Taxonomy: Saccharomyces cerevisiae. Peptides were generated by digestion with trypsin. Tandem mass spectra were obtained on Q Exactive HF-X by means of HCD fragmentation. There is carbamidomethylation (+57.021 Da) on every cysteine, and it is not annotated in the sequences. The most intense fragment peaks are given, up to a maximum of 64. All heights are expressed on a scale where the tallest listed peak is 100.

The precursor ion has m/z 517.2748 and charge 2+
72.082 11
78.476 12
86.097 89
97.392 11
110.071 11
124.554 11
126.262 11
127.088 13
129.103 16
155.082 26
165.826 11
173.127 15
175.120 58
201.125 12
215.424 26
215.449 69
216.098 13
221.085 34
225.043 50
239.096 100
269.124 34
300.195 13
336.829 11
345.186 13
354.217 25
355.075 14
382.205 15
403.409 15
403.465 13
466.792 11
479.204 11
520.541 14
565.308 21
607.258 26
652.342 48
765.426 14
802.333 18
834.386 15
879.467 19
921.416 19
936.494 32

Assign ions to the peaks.
86.097 = imm. L/I | 127.088 = a(2) | 155.082 = b(2) | 175.120 = y(1) | 269.124 = b(3) | 354.217 = a(4) | 382.205 = b(4) | 565.308 = y(4) | 652.342 = y(5) | 765.426 = y(6) | 879.467 = y(7) | 936.494 = y(8)

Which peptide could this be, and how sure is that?
PGNLSFKDR (99%)